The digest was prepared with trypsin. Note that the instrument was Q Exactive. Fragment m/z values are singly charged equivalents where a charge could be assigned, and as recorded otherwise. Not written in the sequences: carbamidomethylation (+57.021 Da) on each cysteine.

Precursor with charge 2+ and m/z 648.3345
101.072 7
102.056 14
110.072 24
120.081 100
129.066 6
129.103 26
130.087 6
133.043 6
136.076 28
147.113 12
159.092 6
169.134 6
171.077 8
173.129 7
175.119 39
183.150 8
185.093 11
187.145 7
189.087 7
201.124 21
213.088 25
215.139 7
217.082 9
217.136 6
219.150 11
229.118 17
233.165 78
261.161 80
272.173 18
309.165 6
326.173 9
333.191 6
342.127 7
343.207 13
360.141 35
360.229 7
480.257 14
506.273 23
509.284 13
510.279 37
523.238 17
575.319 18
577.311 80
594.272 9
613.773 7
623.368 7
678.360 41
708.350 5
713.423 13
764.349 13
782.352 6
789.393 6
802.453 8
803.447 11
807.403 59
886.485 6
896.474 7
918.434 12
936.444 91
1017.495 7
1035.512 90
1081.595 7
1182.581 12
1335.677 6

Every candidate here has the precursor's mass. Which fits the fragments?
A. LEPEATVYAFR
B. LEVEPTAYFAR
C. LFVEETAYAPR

The peptide is LFVEETAYAPR (C).

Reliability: 99%
Peaks accounted for: y1 (175.12); y2 (272.17); y3 (343.21); y4 (506.27); y5 (577.31); y6 (678.36); y7 (807.40); y8 (936.44); y9 (1035.51); y10 (1182.58); b2 (261.16); b3 (360.23); y7-H2O (789.39); y8-H2O (918.43); y9-H2O (1017.50); a2 (233.17); VE-CO internal (201.12); VE internal (229.12); EET internal (360.14); immonium E (102.06); immonium F (120.08); immonium Y (136.08)